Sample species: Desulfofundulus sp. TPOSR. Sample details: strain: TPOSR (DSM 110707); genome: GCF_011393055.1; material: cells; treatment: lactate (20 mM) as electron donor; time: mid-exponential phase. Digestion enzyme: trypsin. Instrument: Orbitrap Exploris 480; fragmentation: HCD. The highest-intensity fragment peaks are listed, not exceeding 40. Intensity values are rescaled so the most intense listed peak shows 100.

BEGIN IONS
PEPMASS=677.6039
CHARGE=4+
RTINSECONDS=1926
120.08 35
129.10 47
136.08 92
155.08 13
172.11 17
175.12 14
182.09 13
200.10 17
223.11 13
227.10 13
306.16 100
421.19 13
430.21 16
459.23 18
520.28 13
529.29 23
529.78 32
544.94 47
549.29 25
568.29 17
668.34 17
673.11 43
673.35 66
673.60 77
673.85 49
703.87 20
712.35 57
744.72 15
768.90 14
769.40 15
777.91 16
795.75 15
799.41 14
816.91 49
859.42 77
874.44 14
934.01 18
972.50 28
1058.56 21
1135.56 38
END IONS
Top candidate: QALYVKEKDPEATVYIFYKDMR - 99%
Mods: none | Backbone bonds with an ion: 13 of 21 | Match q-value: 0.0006 | Observed mass: 2706.386 Da | Stretches of unproven order: Q1-A2, L3-Y4, V5-D9, P10-E11, T13-V14
Annotated peaks: [(120.08, "Imm-F"), (136.08, "Imm-Y"), (172.11, "a2"), (175.12, "y1"), (182.09, "b2-H2O"), (200.10, "b2"), (227.10, "int(PE)"), (306.16, "y2"), (421.19, "y3"), (430.21, "y6^2"), (459.23, "b4-NH3"), (529.29, "b9-H2O^2"), (529.78, "b9-NH3^2"), (544.94, "y13^3"), (549.29, "y4"), (568.29, "y8^2"), (668.34, "y10^2"), (673.11, "precursor-H2O^4"), (673.35, "precursor-NH3^4"), (673.60, "precursor-NH3^4+i"), (673.85, "precursor-NH3^4+2i"), (703.87, "y11^2"), (712.35, "y5"), (744.72, "y18^3"), (777.91, "b14-H2O^2"), (816.91, "y13^2"), (859.42, "y6"), (972.50, "y7"), (1058.56, "b9-NH3"), (1135.56, "y8")]